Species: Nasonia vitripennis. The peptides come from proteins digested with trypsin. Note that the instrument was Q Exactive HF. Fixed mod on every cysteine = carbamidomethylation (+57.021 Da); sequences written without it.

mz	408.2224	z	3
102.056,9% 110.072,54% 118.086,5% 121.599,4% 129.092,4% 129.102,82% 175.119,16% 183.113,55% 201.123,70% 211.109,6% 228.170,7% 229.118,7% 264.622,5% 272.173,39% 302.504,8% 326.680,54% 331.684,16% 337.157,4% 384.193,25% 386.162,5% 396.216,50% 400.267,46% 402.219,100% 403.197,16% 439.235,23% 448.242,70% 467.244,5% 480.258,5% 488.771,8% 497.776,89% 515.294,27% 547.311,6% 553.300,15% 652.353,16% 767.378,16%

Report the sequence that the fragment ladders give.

The precursor's neutral mass is 1221.645 Da, given m/z 408.2224 and charge 3+.

y ladder (C-terminus first), start = water + proton (19.018):
y1 175.119: +156.101 = R
y2 272.173: +97.054 = P
y3 400.267: +128.094 = K
y4 515.294: +115.027 = D
y5 652.353: +137.059 = H
y6 767.378: +115.025 = D
From the final y ion to the whole peptide (MH+): 455.27 = a stretch that the mass alone does not identify

So far the sequence reads [455.27 Da]DHDKPR, with masses in place of the unread parts.

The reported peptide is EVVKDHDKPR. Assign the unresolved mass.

455.27: EVVK, 455.274 by calculation
Its calculated mass is 1221.647 Da, and the precursor gives 1221.645.

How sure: secure
Fragment assignments:
prec-H2O^3: 402.219
y8^2: 497.776
y7^2: 448.242
a2: 201.123
Imm-H: 110.072
y5^2: 326.680
y3: 400.267
y2: 272.173
y4: 515.294
y6^2: 384.193
y7-H2O^2: 439.235
y1: 175.119
y5: 652.353
y6: 767.378
b7-H2O^2: 403.197
b5-H2O: 553.300
a1: 102.056
y8-H2O^2: 488.771
internal-VK: 228.170
b2: 229.118
b2-H2O: 211.109
y9^2: 547.311
internal-VKDH: 480.258
b8-H2O^2: 467.244